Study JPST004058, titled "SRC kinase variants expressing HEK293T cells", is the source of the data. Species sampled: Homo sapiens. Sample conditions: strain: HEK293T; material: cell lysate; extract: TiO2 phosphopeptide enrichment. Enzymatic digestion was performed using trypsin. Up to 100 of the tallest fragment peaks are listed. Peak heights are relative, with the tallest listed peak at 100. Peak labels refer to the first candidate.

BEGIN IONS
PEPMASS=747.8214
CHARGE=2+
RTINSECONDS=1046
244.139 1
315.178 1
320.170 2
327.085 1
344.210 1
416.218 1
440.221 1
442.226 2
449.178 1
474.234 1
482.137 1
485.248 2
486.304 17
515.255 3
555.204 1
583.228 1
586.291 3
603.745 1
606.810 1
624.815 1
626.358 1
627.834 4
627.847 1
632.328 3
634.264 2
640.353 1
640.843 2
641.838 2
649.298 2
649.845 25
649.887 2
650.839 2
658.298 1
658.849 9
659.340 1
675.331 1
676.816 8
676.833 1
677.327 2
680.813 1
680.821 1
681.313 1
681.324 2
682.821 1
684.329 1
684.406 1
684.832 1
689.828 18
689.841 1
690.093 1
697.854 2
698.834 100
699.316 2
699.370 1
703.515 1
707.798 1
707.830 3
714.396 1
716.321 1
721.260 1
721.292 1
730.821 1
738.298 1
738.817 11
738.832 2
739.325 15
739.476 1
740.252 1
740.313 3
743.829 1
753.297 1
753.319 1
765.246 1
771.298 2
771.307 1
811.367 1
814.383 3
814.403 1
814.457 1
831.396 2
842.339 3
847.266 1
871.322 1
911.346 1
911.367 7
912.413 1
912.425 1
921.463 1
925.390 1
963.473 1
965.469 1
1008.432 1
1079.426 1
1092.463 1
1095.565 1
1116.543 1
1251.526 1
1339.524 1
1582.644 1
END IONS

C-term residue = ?
Arginine (R).

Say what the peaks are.
486.304 -> y4 | 811.367 -> y7 +SAS(ph) | 912.413 -> y8 +T | 1079.426 -> y9 +S(ph) | 1251.526 -> y11 +AT | 244.139 -> b2 +RS | 315.178 -> b3 +A | 416.218 -> b4 +T | 583.228 -> b5 +S(ph) | 771.307 -> b7 +TS | 842.339 -> b8 +A | 626.358 -> y6-98 | 814.457 -> y8-98 | 485.248 -> b5-98 | 586.291 -> b6-98 | 753.297 -> b7-18 | 911.367 -> b9-98 | 1008.432 -> b10-98 | 698.834 -> parent-98^2 | 738.817 -> parent-18^2 | 739.325 -> parent-18^2 M+1

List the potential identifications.
RSATS(ph)TSAS(ph)PTLR
Confidence: probable

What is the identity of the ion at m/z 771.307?
At m/z 771.307: b7, corresponding to the first 7 residues (RSATSTS), charge 1+.

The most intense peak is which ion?
The ion parent-98^2 accounts for m/z 698.834: the whole peptide after loss of phosphoric acid.

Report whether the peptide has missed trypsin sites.
1 in total, after R1.